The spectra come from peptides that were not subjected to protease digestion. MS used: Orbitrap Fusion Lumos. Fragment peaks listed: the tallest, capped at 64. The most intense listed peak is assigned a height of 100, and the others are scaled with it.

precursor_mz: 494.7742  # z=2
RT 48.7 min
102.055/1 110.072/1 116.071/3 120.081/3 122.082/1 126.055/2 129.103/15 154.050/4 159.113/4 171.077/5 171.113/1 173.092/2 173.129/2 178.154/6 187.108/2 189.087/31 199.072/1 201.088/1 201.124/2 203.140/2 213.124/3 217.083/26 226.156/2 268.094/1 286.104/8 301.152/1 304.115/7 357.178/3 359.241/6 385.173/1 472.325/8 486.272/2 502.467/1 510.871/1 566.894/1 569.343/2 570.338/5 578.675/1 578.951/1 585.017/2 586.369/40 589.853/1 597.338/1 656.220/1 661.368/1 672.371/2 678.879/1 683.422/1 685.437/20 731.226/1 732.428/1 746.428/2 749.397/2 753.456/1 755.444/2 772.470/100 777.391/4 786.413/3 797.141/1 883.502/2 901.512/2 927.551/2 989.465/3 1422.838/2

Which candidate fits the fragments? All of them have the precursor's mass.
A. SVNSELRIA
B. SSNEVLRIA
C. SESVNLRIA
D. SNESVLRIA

C

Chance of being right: 99%
Fragment annotation: 203.140 y_2, 359.241 y_3, 472.325 y_4, 586.369 y_5, 685.437 y_6, 772.470 y_7, 901.512 y_8, 217.083 b_2, 304.115 b_3, 786.413 b_7, 569.343 y_5-NH3, 755.444 y_7-NH3, 883.502 y_8-H2O, 199.072 b_2-H2O, 286.104 b_3-H2O, 385.173 b_4-H2O, 189.087 a_2, 159.113 SV-CO internal, 187.108 SV internal, 301.152 SVN internal, 102.055 imm. E